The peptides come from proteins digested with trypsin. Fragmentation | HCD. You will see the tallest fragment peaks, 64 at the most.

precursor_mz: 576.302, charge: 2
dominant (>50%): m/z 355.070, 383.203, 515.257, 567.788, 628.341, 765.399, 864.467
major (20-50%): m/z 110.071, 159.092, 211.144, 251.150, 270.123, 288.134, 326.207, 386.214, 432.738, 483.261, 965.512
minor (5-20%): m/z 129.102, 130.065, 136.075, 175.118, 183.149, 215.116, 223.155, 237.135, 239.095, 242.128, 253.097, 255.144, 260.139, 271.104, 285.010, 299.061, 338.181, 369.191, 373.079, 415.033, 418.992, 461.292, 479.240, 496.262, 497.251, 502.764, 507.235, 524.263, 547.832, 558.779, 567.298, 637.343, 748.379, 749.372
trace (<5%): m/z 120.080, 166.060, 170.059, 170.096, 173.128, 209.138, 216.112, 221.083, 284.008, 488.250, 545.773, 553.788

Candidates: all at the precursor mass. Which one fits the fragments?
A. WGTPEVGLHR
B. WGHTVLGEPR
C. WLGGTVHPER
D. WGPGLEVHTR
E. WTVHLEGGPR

The answer is WTVHLEGGPR, option E. Tally of matched b and y ions: 3 for A, 4 for B, 5 for C, 3 for D and 13 for E.

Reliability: 0.99
Fragment assignments:
* 110.07 = H immonium
* 159.09 = W immonium
* 175.12 = y1
* 209.14 = internal VH-CO
* 223.16 = internal HL-CO
* 237.14 = internal VH
* 251.15 = internal HL
* 255.14 = y2-NH3
* 260.14 = a2
* 270.12 = b2-H2O
* 288.13 = b2
* 338.18 = internal TVH
* 369.19 = b3-H2O
* 383.20 = y7++
* 386.21 = y4
* 432.74 = y8++
* 483.26 = y9++
* 497.25 = y5-H2O
* 515.26 = y5
* 524.26 = b4
* 567.30 = parent-H2O++
* 567.79 = parent-NH3++
* 628.34 = y6
* 637.34 = b5
* 748.38 = b6-H2O
* 765.40 = y7
* 864.47 = y8
* 965.51 = y9